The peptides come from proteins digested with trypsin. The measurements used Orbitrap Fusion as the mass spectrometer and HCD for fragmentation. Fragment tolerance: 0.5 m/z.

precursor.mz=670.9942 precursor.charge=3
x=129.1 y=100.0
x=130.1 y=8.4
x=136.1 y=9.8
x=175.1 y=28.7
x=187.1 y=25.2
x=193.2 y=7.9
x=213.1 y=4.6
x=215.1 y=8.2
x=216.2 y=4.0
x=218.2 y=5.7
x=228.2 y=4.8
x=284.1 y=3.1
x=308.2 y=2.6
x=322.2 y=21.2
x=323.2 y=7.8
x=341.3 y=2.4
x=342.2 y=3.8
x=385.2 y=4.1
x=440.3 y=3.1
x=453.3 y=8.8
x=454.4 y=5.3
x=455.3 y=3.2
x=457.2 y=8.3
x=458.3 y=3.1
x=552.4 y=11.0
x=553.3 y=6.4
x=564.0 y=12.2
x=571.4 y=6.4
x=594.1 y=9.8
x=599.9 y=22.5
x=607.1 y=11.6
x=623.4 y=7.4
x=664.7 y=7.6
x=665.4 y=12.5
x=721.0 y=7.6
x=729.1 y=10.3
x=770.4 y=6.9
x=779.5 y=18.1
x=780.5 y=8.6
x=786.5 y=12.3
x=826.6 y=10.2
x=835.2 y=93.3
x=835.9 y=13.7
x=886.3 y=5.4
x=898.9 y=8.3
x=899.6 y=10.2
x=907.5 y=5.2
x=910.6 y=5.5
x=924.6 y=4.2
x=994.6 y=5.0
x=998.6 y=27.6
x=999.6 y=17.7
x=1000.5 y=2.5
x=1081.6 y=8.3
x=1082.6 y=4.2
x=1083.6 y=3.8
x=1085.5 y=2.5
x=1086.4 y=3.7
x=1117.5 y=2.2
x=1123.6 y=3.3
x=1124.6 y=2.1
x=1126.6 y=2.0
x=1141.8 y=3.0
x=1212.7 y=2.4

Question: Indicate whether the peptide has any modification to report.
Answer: The answer is no.

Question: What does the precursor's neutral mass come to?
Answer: A neutral mass of 2009.961 Da follows from (m/z − 1.00728) × 3.

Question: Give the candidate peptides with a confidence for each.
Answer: DVKPDEDMSSKNLVMFR, probability 99%

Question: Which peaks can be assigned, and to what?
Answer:
m/z 175.1: y1
m/z 187.1: a2
m/z 215.1: b2
m/z 322.2: y2
m/z 440.3: b4
m/z 453.3: y3
m/z 552.4: y4
m/z 564.0: b15³⁺
m/z 599.9: y15³⁺
m/z 607.1: y10²⁺
m/z 665.4: y5
m/z 729.1: y12²⁺
m/z 779.5: y6
m/z 780.5: y6 isotope
m/z 786.5: y13²⁺
m/z 835.2: y14²⁺
m/z 898.9: y15²⁺
m/z 907.5: y7
m/z 994.6: y8
m/z 1081.6: y9
m/z 1082.6: y9 isotope
m/z 1086.4: b10-H2O
m/z 1212.7: y10

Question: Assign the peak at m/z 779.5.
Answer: It is y6 at m/z 779.5: the last 6 residues (NLVMFR), charge 1+.

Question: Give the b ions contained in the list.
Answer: b2, b4 and b15.